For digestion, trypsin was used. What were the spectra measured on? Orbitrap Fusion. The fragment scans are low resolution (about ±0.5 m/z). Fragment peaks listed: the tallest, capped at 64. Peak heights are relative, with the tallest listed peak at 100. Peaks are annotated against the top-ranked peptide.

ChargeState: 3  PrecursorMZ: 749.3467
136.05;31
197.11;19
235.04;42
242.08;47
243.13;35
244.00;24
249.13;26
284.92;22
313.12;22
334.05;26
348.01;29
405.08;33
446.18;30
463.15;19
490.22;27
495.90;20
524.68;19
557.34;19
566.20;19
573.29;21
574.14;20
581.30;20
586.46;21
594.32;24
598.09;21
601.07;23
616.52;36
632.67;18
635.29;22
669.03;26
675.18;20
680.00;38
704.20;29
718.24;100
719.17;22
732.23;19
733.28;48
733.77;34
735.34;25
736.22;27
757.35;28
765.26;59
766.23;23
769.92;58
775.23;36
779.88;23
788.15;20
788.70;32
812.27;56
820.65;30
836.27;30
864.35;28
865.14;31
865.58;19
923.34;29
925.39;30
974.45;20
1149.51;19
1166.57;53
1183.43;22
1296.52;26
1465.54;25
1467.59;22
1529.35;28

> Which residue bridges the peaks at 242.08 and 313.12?
Difference 71.04, in line with alanine (A) (residue mass 71.04).

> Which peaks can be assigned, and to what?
{"348.01": "y3", "463.15": "y4", "736.22": "y7", "865.14": "y8", "635.29": "y11++", "1529.35": "y13", "765.26": "y13++", "669.03": "y17+++", "242.08": "b3", "313.12": "b4", "864.35": "b15++", "136.05": "imm(Y)"}

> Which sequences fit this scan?
  AAVAYLQPYM[Oxidation]EKEESGDNSK, probability 99%

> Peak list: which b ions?
b3, b4 and b15.

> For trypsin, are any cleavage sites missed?
Missed cleavage count: 1; located after K12.

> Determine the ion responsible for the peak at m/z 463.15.
The signal at m/z 463.15 corresponds to y4, namely the last 4 residues (DNSK), charge 1+.

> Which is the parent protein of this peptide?
Methionine synthase (Tery_1073, Q116Y2), residues 706 to 725.